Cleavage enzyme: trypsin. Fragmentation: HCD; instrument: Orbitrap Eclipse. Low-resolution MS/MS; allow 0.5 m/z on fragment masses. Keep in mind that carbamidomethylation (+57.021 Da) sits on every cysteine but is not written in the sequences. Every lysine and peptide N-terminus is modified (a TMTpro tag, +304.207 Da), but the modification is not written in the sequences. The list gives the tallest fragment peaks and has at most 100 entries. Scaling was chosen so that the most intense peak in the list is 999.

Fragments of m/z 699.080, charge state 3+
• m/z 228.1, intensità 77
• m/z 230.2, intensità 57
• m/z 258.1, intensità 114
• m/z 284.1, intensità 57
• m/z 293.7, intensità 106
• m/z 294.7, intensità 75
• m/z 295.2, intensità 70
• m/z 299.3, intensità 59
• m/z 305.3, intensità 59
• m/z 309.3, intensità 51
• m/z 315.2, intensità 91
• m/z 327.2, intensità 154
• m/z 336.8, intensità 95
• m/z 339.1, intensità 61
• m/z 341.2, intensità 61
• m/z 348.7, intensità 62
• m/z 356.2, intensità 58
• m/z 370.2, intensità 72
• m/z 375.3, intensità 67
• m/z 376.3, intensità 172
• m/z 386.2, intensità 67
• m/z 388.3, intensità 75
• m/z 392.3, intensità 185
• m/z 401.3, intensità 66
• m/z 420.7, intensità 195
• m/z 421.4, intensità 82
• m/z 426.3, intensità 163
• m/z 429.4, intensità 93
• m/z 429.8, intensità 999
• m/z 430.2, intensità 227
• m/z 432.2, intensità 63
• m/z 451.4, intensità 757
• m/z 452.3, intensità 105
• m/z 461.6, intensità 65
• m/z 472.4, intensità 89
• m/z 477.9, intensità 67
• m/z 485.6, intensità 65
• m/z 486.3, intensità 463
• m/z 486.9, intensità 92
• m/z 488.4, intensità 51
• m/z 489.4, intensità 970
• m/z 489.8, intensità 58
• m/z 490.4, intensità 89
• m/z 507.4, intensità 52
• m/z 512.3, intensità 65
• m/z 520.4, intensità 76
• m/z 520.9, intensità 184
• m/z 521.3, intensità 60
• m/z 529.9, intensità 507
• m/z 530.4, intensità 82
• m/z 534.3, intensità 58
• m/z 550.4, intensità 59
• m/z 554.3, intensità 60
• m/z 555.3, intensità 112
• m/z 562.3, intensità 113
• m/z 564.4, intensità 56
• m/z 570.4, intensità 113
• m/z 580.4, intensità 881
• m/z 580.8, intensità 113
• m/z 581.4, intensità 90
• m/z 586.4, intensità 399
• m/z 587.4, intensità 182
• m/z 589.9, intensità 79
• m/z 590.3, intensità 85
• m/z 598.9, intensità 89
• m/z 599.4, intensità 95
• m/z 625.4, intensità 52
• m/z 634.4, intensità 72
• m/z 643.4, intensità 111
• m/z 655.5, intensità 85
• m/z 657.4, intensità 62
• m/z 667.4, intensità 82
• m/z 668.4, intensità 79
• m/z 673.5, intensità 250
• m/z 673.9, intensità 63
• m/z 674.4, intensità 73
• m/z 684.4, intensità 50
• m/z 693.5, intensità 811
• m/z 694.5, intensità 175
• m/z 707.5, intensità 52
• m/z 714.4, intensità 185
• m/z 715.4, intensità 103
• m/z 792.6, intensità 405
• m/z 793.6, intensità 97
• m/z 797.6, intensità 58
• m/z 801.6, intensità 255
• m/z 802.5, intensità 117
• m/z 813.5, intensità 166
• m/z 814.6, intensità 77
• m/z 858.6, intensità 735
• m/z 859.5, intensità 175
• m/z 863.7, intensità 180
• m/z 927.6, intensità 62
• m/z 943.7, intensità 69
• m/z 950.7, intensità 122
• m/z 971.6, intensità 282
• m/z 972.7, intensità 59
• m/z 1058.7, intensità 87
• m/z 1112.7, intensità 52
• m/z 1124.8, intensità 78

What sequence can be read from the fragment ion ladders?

Precursor at m/z 699.080 and 3+, hence neutral mass 2094.218 Da.

y-ion series, C-terminus onward, starting at 19.018 (water plus a proton):
y1 451.4: +432.4 = K(+304.21)
y2 580.4: +129.0 = E
y3 693.5: +113.1 = L/I
y4 792.6: +99.1 = V
y5 863.7: +71.1 = A
y6 950.7: +87.0 = S
y8 1124.8: +174.1 = a mass that would fit S + S
Going from the last y ion to the whole peptide (MH+): 970.4 = unidentified residues

Start at 1.007 (a proton) and follow the b series from the N-terminus:
b1 376.3: +375.3 = A with the terminal +304.21
b2 489.4: +113.1 = L/I
b3 586.4: +97.0 = P
b4 673.5: +87.1 = S
b5 801.6: +128.1 = Q
b6 858.6: +57.0 = G
b7 971.6: +113.0 = L/I
b8 1058.7: +87.1 = S

From b 1058.7, y 950.7 and the neutral mass: 86.8 = S

Match: ALPSQGLSSSAVLEK, calculated mass 2094.218 Da. Note that the steps do not separate L from I.

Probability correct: 0.99
Assignments: 376.3 [b1] | 429.8 [b6++] | 451.4 [y1] | 452.3 [y1 isotope] | 486.3 [b7++] | 489.4 [b2] | 520.9 [b8-H2O++] | 529.9 [b8++] | 580.4 [y2] | 586.4 [b3] | 587.4 [b3 isotope] | 643.4 [b11-H2O++] | 655.5 [b4-H2O] | 673.5 [b4] | 693.5 [y3] | 694.5 [y3 isotope] | 792.6 [y4] | 793.6 [y4 isotope] | 801.6 [b5] | 802.5 [b5 isotope] | 858.6 [b6] | 859.5 [b6 isotope] | 863.7 [y5] | 950.7 [y6] | 971.6 [b7] | 972.7 [b7 isotope] | 1058.7 [b8] | 1124.8 [y8]